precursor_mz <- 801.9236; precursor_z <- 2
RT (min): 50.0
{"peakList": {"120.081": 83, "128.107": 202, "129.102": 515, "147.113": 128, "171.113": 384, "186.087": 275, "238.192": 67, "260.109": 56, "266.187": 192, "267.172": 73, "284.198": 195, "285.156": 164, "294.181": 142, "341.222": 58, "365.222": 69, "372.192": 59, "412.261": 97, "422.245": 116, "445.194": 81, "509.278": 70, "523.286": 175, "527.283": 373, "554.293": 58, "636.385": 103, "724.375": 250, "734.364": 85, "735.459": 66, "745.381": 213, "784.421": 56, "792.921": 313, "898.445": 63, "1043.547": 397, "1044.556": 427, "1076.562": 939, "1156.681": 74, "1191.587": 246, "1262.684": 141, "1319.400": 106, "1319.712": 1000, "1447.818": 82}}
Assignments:
147.113	y1
294.181	y2
365.222	y3
422.245	y4
523.286	y5
1076.562	y10
1191.587	y11
724.375	y14++
284.198	b2
341.222	b3
412.261	b4
527.283	b5
129.102	y1-H2O
266.187	b2-H2O
267.172	b2-NH3
509.278	b5-H2O
128.107	a1
792.921	precursor-H2O++
372.192	int. KGAD
120.081	imm(F)
Sequence: (+42.01)-LKGADPEDVITGAFK
Confidence: 0.99
Modifications: acetylation on the N-terminus
Molecular formula: C72H115N17O24
Calculated monoisotopic mass: 1601.8301 Da
Share of listed intensity explained: 52%
Backbone bonds with an ion: 10 of 14
Organism: Homo sapiens
Observed mass: 1601.833 Da
Residues the ladder does not order: P6-I10

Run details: Sample organism: Homo sapiens. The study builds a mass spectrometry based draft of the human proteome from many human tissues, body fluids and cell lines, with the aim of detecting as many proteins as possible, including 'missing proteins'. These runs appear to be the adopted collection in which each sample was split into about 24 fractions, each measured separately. The digest was prepared with trypsin. Fragmentation was done with HCD.